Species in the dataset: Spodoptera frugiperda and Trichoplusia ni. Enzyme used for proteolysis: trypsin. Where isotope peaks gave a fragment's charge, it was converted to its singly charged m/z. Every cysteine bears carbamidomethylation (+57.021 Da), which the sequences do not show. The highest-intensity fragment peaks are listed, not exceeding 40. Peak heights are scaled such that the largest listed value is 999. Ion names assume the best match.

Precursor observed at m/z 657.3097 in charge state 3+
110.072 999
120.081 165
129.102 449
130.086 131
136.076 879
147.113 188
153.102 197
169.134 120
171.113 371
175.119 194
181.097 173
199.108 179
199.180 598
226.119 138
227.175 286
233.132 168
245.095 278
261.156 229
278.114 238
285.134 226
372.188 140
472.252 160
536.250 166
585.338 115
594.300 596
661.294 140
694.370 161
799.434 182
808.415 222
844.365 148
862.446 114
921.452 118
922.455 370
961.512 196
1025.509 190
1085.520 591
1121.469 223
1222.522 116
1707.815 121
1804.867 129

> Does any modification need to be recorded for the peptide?
Yes. Modification(s): oxidation on M3 and oxidation on M13.

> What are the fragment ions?
y1 +K = 147.113; y2 +N = 261.156; y4 +M[Oxidation]Q = 536.250; y7 +NVI = 862.446; y8 +Y = 1025.509; b2 +TP = 199.108; b10 = 1222.522; y1-H2O = 129.102; y1-NH3 = 130.086; y3-NH3 = 372.188; y4-CH4SO = 472.252; y5-CH4SO = 585.338; y8-CH4SO = 961.512; y14-CH4SO = 1707.815; y15-CH4SO = 1804.867; b2-H2O = 181.097; a2 = 171.113; PM[Oxidation] internal = 245.095; YN internal = 278.114; FH internal = 285.134; H immonium = 110.072; F immonium = 120.081; Y immonium = 136.076

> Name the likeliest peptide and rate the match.
1. TPM[Oxidation]ISDFHYNVIM[Oxidation]QNK: 98%

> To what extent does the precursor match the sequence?
The error is -0.1 ppm, given a calculated m/z of 657.3097.

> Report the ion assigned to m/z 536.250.
The annotation at m/z 536.250 is y4, which stands for the last 4 residues (MQNK), charge 1+.

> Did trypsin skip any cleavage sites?
Count: 0.

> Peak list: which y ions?
y1, y2, y4, y7 and y8.